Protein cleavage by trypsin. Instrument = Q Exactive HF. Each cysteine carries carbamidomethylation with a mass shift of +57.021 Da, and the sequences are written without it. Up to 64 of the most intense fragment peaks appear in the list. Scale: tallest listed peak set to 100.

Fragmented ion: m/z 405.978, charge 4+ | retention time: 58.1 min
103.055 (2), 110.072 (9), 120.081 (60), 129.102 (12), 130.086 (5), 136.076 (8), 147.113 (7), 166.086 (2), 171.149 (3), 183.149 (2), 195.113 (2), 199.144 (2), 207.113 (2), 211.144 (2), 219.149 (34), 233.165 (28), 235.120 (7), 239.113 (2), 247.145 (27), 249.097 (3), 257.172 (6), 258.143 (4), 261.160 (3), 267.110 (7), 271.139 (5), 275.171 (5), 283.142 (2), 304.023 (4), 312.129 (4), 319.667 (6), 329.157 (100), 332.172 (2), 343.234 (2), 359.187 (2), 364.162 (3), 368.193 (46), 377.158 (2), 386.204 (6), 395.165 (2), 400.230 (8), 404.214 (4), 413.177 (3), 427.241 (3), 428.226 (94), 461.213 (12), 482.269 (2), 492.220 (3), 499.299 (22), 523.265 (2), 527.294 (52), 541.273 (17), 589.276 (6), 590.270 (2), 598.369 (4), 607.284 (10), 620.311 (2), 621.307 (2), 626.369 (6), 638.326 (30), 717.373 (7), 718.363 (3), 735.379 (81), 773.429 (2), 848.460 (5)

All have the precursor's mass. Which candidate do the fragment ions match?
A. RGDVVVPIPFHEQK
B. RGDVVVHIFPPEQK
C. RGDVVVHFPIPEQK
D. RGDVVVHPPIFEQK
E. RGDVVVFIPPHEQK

(E)

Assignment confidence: 99%
Fragment annotation:
Imm-H 110.072
Imm-F 120.081
y1-18 129.102
y1-17 130.086
y1 147.113
internal VV-28 171.149
internal IP-28 183.149
internal PP 195.113
internal VV 199.144
internal IP 211.144
internal VF-28 219.149
internal FI-28 233.165
internal PH 235.120
internal HE-28 239.113
internal VF 247.145
internal HE-18 249.097
y2-17 258.143
internal FI 261.160
internal HE 267.110
y4^2 271.139
y2 275.171
b3-17 312.129
y5^2 319.667
b3 329.157
internal PPH 332.172
y6-18^2 359.187
internal PHE 364.162
y6^2 368.193
internal HEQ-18 377.158
y3-18 386.204
internal HEQ 395.165
a4 400.230
y3 404.214
b4 428.226
internal PPHE 461.213
internal PHEQ 492.220
a5 499.299
y4-18 523.265
b5 527.294
y4 541.273
internal PPHEQ 589.276
a6 598.369
y5-18 620.311
b6 626.369
y5 638.326
y6-18 717.373
y6 735.379
b7 773.429
y7 848.460